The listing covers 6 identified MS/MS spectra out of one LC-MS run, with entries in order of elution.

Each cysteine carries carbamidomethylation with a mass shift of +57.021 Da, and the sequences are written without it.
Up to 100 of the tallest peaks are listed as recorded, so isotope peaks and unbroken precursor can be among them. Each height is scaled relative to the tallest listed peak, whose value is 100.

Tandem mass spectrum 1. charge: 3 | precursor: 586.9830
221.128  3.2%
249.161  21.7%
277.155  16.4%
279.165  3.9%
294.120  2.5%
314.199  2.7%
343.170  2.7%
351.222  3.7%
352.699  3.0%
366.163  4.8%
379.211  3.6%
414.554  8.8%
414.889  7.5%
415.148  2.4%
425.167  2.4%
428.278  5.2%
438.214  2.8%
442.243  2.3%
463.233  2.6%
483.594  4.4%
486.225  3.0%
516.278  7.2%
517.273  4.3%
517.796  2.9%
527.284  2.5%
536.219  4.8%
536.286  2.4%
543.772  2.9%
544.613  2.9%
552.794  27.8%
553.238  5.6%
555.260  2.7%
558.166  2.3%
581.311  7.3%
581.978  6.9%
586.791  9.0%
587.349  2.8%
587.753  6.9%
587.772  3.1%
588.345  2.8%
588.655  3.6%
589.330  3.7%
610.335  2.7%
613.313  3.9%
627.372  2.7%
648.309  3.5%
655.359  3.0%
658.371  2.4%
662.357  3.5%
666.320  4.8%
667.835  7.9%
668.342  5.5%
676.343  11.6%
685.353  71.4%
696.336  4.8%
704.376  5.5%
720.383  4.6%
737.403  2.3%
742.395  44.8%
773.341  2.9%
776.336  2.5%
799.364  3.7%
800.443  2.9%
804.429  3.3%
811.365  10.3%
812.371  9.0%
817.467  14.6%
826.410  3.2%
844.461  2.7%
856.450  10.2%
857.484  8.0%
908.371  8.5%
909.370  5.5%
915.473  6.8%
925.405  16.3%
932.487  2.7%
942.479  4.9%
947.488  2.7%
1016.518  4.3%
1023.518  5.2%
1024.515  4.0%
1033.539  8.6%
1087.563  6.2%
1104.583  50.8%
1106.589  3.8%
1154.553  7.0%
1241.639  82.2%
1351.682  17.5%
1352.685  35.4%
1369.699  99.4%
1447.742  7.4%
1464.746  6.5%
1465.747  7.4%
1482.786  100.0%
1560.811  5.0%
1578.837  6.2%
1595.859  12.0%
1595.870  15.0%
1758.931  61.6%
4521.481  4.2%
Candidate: YLIQHATDIFERPR
Assignment confidence: confident, 99%
Modifications: none | Neutral mass: 1757.927 Da | Residues whose order the peaks leave open: R12-R14
Ion assignments: 249.161 [a2]; 277.155 [b2]; 279.165 [y4^2]; 352.699 [y5^2]; 379.211 [internal IQH]; 428.278 [y3]; 438.214 [internal QHAT]; 463.233 [b8-NH3^2]; 517.273 [y8^2]; 552.794 [y9^2]; 581.311 [precursor-NH3^3]; 655.359 [b5]; 676.343 [y11-H2O^2]; 685.353 [y11^2]; 704.376 [y5]; 800.443 [y6-NH3]; 817.467 [y6]; 915.473 [y7-NH3]; 932.487 [y7]; 942.479 [b8]; 1016.518 [y8-NH3]; 1033.539 [y8]; 1087.563 [y9-NH3]; 1104.583 [y9]; 1241.639 [y10]; 1351.682 [y11-H2O]; 1352.685 [y11-NH3]; 1369.699 [y11]; 1464.746 [y12-H2O]; 1465.747 [y12-NH3]; 1482.786 [y12]; 1578.837 [y13-NH3]; 1595.870 [y13]; 1758.931 [precursor]

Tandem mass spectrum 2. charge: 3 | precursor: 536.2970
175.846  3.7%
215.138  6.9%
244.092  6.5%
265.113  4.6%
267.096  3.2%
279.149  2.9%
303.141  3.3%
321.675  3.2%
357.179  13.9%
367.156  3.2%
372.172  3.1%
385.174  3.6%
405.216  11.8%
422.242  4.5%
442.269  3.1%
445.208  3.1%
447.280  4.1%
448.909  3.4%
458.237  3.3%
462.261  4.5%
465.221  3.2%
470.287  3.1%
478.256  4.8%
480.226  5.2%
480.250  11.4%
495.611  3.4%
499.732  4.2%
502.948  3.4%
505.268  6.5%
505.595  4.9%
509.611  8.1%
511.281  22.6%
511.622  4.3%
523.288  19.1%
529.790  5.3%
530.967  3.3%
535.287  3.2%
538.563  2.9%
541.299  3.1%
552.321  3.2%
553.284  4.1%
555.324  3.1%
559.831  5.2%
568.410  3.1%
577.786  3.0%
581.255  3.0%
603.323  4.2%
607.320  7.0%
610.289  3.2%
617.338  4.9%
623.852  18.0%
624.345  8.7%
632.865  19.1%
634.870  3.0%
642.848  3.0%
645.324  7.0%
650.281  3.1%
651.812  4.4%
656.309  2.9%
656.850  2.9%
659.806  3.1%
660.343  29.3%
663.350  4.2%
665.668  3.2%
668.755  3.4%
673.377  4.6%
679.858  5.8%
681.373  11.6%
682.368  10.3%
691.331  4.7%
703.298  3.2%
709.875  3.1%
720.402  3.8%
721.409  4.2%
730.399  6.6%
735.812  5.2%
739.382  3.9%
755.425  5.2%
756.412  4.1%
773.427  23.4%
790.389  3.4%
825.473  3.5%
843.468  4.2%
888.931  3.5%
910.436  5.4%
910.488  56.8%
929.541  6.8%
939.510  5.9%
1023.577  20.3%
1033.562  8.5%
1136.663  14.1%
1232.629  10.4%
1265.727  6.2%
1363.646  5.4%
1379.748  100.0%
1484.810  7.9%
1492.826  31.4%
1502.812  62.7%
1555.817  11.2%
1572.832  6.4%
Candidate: NLDQLIHLHTQFK
Assignment confidence: confident, 99%
Modifications: none | Neutral mass: 1605.869 Da | Residues whose order the peaks leave open: Q11-K13
Ion assignments: 244.092 [internal DQ]; 321.675 [y5-H2O^2]; 357.179 [internal LDQ]; 405.216 [y3-NH3]; 422.242 [y3]; 523.288 [y4]; 559.831 [y9-H2O^2]; 623.852 [y10-H2O^2]; 624.345 [y10-NH3^2]; 632.865 [y10^2]; 660.343 [y5]; 681.373 [y11-H2O^2]; 755.425 [y6-H2O]; 756.412 [y6-NH3]; 773.427 [y6]; 910.488 [y7]; 1023.577 [y8]; 1136.663 [y9]; 1379.748 [y11]; 1492.826 [y12]

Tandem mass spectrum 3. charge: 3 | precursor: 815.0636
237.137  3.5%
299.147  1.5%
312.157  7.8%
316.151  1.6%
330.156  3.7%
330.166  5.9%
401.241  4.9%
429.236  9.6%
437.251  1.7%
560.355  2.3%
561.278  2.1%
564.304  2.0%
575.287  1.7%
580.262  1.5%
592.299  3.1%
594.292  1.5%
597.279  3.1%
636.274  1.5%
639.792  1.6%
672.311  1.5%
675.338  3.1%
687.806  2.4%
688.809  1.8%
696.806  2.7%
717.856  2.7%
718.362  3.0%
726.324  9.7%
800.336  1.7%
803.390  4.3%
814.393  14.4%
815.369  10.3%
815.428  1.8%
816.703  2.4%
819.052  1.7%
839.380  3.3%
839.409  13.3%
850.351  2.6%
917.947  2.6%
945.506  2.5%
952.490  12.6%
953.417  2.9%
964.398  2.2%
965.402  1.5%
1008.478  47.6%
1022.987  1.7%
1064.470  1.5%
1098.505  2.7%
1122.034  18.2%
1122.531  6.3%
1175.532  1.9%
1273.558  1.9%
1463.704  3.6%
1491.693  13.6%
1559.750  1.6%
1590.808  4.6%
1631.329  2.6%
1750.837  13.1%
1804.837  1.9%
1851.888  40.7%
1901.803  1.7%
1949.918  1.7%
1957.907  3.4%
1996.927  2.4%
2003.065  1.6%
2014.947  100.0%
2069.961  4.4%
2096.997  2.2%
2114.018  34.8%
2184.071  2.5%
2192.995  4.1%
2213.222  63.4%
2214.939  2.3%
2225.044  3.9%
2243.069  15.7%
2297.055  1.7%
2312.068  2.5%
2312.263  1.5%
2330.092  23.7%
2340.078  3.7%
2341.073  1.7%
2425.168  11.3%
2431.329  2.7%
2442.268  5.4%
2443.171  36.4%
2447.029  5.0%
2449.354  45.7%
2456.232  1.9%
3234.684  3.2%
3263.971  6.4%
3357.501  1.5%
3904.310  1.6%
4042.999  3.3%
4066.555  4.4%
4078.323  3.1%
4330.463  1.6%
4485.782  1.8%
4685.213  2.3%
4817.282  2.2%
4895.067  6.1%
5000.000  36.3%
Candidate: LSEVYTCRPGDNVLLECYVR
Assignment confidence: confident, 99%
Modifications: only the fixed ones | Neutral mass: 2442.169 Da | Residues whose order the peaks leave open: P9-D11, N12-V13, Y18-R20
Ion assignments: 299.147 [y4^2]; 312.157 [b3-H2O]; 316.151 [internal SEV]; 330.166 [b3]; 401.241 [a4]; 429.236 [b4]; 437.251 [y3]; 564.304 [a5]; 592.299 [b5]; 597.279 [y4]; 639.792 [b11^2]; 675.338 [b6-H2O]; 687.806 [b12-H2O^2]; 717.856 [y12^2]; 718.362 [y12^2 isotope]; 726.324 [y5]; 839.409 [y6]; 952.490 [y7]; 1122.034 [y18^2]; 1122.531 [y18^2 isotope]; 1463.704 [a13]; 1491.693 [b13]; 1590.808 [y13]; 1750.837 [y14]; 1851.888 [y15]; 1996.927 [y16-H2O]; 2014.947 [y16]; 2096.997 [y17-NH3]; 2114.018 [y17]; 2225.044 [y18-H2O]; 2243.069 [y18]; 2312.068 [y19-H2O]; 2330.092 [y19]; 2443.171 [precursor]

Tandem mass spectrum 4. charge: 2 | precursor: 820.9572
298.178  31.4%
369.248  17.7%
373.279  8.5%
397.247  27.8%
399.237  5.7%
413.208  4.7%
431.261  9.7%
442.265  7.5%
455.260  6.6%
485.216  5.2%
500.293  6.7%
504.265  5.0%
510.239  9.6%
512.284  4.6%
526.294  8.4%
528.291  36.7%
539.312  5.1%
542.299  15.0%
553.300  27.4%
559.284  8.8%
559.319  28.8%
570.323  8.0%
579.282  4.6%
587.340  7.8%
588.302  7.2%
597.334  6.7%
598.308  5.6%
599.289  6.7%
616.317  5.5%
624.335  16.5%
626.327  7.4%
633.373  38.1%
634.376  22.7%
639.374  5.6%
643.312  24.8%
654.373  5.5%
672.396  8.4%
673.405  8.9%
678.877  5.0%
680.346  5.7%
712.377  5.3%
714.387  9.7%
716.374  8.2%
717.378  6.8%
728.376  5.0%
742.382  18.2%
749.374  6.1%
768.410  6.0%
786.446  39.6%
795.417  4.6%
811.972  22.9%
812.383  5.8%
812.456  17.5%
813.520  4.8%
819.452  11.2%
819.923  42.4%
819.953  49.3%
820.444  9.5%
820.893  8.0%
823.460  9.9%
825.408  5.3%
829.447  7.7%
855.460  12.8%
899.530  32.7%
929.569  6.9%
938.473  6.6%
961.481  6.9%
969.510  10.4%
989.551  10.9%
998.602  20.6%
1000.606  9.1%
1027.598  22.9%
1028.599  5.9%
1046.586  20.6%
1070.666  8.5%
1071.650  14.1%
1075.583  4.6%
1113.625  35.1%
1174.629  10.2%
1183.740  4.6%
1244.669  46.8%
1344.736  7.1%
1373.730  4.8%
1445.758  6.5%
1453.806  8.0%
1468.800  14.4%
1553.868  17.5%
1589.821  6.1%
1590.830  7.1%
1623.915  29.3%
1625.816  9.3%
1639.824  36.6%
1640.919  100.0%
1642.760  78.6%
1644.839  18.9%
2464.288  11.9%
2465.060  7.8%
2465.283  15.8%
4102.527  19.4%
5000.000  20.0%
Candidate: SPLVMDVLNIQGVQK
Assignment confidence: confident, 99%
Modifications: none | Neutral mass: 1639.900 Da | Residues whose order the peaks leave open: P2-L3, G12-K15
Ion assignments: 298.178 [b3]; 369.248 [a4]; 397.247 [b4]; 431.261 [y4]; 500.293 [a5]; 528.291 [b5]; 542.299 [y5-NH3]; 559.319 [y5]; 643.312 [b6]; 672.396 [y6]; 714.387 [a7]; 742.382 [b7]; 786.446 [y7]; 855.460 [b8]; 899.530 [y8]; 969.510 [b9]; 998.602 [y9]; 1113.625 [y10]; 1244.669 [y11]; 1553.868 [y14]

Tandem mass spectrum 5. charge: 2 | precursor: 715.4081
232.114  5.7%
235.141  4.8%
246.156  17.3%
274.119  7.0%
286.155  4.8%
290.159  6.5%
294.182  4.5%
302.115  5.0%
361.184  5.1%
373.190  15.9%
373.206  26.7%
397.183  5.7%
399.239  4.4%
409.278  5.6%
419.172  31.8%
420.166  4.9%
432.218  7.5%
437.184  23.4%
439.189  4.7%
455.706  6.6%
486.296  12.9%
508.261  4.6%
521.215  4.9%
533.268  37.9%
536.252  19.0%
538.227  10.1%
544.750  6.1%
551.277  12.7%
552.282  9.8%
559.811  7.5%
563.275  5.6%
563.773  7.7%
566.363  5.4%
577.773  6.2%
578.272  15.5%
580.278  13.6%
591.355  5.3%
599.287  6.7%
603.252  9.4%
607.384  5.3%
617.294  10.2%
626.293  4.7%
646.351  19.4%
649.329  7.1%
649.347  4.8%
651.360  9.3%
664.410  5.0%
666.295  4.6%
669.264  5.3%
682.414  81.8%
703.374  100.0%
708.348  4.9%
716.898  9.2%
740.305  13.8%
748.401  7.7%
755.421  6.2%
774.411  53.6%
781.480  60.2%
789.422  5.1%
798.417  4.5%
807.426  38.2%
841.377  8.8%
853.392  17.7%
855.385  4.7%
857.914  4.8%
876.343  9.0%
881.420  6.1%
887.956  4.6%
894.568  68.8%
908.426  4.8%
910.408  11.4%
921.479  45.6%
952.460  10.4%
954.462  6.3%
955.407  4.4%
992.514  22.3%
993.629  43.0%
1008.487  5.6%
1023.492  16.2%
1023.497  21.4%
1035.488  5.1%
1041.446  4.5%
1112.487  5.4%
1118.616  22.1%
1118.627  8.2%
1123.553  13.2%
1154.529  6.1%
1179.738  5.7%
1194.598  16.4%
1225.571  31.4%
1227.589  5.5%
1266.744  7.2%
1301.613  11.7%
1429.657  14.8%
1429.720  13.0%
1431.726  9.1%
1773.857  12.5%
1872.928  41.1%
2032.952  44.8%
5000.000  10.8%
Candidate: YSWVIVPVLPEK
Assignment confidence: confident, 99%
Modifications: none | Neutral mass: 1428.802 Da | Residues whose order the peaks leave open: S2-W3, P7-V8, P10-K12
Ion assignments: 373.206 [y3]; 399.239 [internal WVI]; 409.278 [internal VIVP]; 419.172 [b3-H2O]; 437.184 [b3]; 486.296 [y4]; 536.252 [b4]; 649.329 [b5]; 664.410 [y6-H2O]; 682.414 [y6]; 748.401 [b6]; 781.480 [y7]; 894.568 [y8]; 993.629 [y9]; 1266.744 [y11]
Probable second peptide in the scan: ICVLDDHVAMAFAGLTADAR/3 at m/z 716.02, with 246.156 [y2]; 361.184 [y3]; 373.190 [b3]; 432.218 [y4]; 533.268 [y5]; 646.351 [y6]; 703.374 [y7]; 774.411 [y8]; 921.479 [y9]; 952.460 [b8]; 992.514 [y10]; 1023.492 [b9]; 1123.553 [y11]; 1154.529 [b10]; 1194.598 [y12]; 1225.571 [b11]; 1773.857 [y17]; 1872.928 [y18]; 2032.952 [y19]

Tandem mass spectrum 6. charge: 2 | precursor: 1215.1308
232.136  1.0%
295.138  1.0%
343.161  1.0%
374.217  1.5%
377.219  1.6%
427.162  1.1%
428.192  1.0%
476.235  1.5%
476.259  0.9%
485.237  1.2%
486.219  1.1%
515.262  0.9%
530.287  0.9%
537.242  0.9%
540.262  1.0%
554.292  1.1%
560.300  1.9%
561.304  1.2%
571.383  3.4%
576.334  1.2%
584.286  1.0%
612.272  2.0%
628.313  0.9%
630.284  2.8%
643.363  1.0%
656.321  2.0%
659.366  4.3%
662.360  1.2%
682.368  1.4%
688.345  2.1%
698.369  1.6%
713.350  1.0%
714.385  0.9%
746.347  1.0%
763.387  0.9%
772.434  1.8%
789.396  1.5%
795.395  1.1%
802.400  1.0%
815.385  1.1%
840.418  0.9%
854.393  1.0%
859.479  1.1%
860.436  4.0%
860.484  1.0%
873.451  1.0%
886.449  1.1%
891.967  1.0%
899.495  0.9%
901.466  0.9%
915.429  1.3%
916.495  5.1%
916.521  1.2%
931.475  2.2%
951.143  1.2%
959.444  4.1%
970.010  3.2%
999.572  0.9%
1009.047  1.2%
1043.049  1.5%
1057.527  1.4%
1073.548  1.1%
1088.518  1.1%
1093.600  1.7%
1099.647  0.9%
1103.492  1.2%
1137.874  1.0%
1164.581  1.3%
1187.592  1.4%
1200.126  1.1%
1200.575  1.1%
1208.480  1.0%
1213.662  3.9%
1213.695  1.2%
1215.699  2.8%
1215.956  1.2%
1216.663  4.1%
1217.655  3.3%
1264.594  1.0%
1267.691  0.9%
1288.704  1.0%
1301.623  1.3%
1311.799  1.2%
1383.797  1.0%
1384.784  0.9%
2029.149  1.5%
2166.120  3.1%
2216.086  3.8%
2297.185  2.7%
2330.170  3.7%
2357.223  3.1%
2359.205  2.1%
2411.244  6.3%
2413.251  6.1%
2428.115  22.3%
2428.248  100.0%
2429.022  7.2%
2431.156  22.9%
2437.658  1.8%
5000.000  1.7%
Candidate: GNQQTTSLESGLPTVGSIVWAAGR
Assignment confidence: probable, 90%
Modifications: none | Neutral mass: 2428.247 Da | Residues whose order the peaks leave open: G1-Q4, S7-E9, L12-V15, G23-R24
Ion assignments: 232.136 [y2]; 374.217 [y4]; 428.192 [b4]; 560.300 [y5]; 561.304 [y5 isotope]; 612.272 [b6-H2O]; 630.284 [b6]; 659.366 [y6]; 772.434 [y7]; 859.479 [y8]; 860.484 [y8 isotope]; 891.967 [y18-NH3^2]; 916.495 [y9]; 959.444 [b9]; 1103.492 [b11]; 1383.797 [y14]

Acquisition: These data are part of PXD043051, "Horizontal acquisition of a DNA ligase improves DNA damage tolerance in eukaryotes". The sample originates from Adineta vaga. Recorded for this sample: material: whole animal soluble protein extract. The protease used was trypsin. Data were collected on timsTOF Pro.